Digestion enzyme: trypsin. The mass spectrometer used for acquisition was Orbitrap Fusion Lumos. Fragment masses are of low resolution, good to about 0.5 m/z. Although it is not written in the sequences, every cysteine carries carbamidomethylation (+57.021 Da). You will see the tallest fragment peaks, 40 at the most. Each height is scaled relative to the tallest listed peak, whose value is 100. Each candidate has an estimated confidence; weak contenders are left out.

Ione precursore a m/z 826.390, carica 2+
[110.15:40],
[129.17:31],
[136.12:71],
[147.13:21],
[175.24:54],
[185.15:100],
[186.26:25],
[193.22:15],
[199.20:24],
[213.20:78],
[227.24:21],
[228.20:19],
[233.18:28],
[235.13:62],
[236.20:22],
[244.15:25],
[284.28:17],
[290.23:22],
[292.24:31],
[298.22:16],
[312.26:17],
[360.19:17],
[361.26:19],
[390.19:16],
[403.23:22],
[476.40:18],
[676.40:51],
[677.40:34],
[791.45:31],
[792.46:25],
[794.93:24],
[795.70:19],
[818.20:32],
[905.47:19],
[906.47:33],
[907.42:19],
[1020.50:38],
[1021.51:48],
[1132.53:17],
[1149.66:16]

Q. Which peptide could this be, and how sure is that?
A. IVAGYQDNDSWLDR (very high, 99%)

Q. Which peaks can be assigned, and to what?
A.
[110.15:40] unassigned,
[129.17:31] unassigned,
[136.12:71] Y immonium,
[147.13:21] unassigned,
[175.24:54] y(1),
[185.15:100] a(2),
[186.26:25] unassigned,
[193.22:15] unassigned,
[199.20:24] unassigned,
[213.20:78] b(2),
[227.24:21] unassigned,
[228.20:19] unassigned,
[233.18:28] unassigned,
[235.13:62] unassigned,
[236.20:22] unassigned,
[244.15:25] unassigned,
[284.28:17] b(3),
[290.23:22] y(2),
[292.24:31] unassigned,
[298.22:16] unassigned,
[312.26:17] unassigned,
[360.19:17] unassigned,
[361.26:19] unassigned,
[390.19:16] unassigned,
[403.23:22] y(3),
[476.40:18] a(5),
[676.40:51] y(5),
[677.40:34] unassigned,
[791.45:31] y(6),
[792.46:25] unassigned,
[794.93:24] unassigned,
[795.70:19] unassigned,
[818.20:32] unassigned,
[905.47:19] y(7),
[906.47:33] unassigned,
[907.42:19] unassigned,
[1020.50:38] y(8),
[1021.51:48] unassigned,
[1132.53:17] unassigned,
[1149.66:16] unassigned

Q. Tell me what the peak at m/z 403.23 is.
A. m/z 403.23 represents y(3), namely the last 3 residues (LDR), charge 1+.

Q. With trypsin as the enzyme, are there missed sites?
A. No, none.

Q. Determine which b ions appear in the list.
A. b2 and b3.

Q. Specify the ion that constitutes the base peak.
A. The ion observed at m/z 185.15 is a(2). It represents the first 2 residues (IV), charge 1+, minus CO.